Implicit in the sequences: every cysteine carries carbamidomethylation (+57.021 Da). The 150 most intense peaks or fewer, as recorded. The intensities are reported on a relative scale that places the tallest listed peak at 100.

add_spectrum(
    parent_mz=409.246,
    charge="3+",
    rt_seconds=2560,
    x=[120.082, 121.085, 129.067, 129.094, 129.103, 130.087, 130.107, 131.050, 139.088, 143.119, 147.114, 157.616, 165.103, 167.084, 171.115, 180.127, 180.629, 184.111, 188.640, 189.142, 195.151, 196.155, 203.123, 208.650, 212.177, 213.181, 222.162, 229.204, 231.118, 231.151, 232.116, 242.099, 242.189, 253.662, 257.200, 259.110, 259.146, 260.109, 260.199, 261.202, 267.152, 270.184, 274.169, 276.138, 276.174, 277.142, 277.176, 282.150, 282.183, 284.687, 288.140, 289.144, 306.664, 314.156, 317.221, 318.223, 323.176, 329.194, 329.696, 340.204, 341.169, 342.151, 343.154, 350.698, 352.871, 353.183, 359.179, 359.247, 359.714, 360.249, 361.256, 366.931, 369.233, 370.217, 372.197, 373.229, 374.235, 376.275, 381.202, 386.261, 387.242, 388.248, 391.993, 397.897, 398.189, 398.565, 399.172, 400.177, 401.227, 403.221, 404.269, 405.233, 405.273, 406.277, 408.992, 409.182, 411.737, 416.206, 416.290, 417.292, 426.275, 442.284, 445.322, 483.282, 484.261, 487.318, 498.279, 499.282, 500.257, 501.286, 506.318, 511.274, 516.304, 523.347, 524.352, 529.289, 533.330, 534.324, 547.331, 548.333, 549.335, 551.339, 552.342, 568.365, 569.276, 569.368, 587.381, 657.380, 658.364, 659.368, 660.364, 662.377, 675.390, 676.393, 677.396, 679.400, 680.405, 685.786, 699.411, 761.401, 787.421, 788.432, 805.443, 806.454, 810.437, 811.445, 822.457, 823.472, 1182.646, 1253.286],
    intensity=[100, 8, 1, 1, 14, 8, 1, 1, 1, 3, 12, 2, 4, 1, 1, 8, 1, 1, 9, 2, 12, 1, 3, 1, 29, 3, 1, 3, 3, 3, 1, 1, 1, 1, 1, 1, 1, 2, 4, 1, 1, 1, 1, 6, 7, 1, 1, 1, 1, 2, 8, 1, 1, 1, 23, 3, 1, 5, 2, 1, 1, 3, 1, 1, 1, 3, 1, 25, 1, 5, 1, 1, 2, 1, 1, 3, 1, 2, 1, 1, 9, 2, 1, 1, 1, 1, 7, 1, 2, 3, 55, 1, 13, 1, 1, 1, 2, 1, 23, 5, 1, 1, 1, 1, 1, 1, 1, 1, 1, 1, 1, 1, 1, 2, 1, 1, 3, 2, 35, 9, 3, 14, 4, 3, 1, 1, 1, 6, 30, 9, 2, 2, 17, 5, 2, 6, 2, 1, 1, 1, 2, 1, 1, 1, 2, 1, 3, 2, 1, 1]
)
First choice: KKFFQMVGLK
Match confidence: 0.99
Modifications: none
Protein: Parvalbumin alpha (PVALB, P20472)
Position in protein: 28-37
Order taken from the database: none
Fragment annotation: immonium F at 120.082, b3 at 404.269, y5 at 547.331, y6-NH3 at 658.364, y3 at 317.221, y4 at 416.290, y6 at 675.390, b2(2+) at 129.103, b4 at 551.339, b3 iso1 at 405.273, y1 at 147.114, b3-NH3 at 387.242, y6-NH3 iso1 at 659.368, y5 iso1 at 548.333, int. MVG at 288.140, immonium F iso1 at 121.085, y1-NH3 at 130.087, b4(2+) at 276.174, b5 at 679.400, int. FQ at 276.138, y6 iso1 at 676.393, y4 iso1 at 417.292, b4 iso1 at 552.342, y2 at 260.199, y7 at 822.457, int. MV-CO at 203.123, b4-H2O at 533.330, y3 iso1 at 318.223, int. GL-CO at 143.119, y5 iso2 at 549.335, a2 at 229.204, y7-NH3(2+) at 403.221, int. MV at 231.118, b6 at 810.437, b5 iso1 at 680.405, b5-NH3 at 662.377, y6 iso2 at 677.396, a3 at 376.275, int. QM at 260.109, a4 at 523.347, int. MVGL at 401.227, b3-NH3 iso1 at 388.248, y7(2+) at 411.737, b2 at 257.200, b3-H2O at 386.261, int. QMV at 359.179, y2-H2O at 242.189, b6 iso1 at 811.445, b3 iso2 at 406.277, y4(2+) at 208.650, int. FQ iso1 at 277.142, b5(2+) at 340.204, int. MVG iso1 at 289.144, a4 iso1 at 524.352, int. QM-CO at 232.116, y5(2+) at 274.169, int. GL at 171.115, y2 iso1 at 261.202, int. VGL at 270.184

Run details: Species sampled: Homo sapiens. Fragmented by HCD.